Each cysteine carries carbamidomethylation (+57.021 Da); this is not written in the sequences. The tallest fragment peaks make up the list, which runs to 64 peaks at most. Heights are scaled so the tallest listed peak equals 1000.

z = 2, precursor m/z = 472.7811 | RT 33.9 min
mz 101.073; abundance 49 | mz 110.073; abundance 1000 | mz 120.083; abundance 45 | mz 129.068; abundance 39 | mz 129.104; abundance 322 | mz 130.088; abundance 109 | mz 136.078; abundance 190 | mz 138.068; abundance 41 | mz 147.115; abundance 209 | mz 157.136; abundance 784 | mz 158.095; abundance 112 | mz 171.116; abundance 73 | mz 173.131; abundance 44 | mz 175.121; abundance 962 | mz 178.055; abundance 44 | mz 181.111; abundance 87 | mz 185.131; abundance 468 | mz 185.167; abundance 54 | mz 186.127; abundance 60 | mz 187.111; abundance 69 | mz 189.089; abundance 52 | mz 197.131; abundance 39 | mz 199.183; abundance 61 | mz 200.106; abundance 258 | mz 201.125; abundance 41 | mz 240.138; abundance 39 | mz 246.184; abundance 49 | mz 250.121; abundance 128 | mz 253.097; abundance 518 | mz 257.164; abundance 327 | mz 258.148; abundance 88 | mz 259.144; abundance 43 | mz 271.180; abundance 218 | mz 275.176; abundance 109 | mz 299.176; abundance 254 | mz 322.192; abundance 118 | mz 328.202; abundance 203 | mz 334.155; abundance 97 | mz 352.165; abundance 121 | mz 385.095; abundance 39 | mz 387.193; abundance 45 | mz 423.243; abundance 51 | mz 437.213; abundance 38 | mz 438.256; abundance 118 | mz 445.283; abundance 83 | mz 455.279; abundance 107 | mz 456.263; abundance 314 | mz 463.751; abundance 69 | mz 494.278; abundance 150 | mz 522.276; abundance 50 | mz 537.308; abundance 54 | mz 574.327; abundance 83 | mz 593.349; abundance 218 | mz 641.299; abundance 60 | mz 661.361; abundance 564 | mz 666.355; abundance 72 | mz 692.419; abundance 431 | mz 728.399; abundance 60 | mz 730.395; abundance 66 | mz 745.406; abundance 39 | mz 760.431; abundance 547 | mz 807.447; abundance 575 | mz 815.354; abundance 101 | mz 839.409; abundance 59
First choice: ALVSEGIQK, 0.99
Calculated monoisotopic mass: 943.5338 Da | Precursor neutral mass: 943.548 Da
Interpreted peaks:
Q immonium 101.073
y1-H2O 129.104
y1-NH3 130.088
y1 147.115
a2 157.136
b2 185.131
y2-H2O 257.164
y2-NH3 258.148
y2 275.176
internal GIQ 299.176
internal SEGI 387.193
y4 445.283
y5 574.327
y6 661.361
y7 760.431
Another precursor seems to contribute: HDVVAFTR (2+), giving y1 175.121, b2 253.097, b3 352.165, y3 423.243, y4 494.278, b5 522.276, y5 593.349, y6 692.419, y7 807.447

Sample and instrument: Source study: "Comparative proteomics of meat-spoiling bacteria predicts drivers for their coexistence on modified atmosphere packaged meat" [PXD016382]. The sample: material: bacterial cells; medium: meat simulation medium; time: exponential growth phase. The proteins had been digested by trypsin. Note that the data were acquired on Q Exactive HF-X with HCD fragmentation.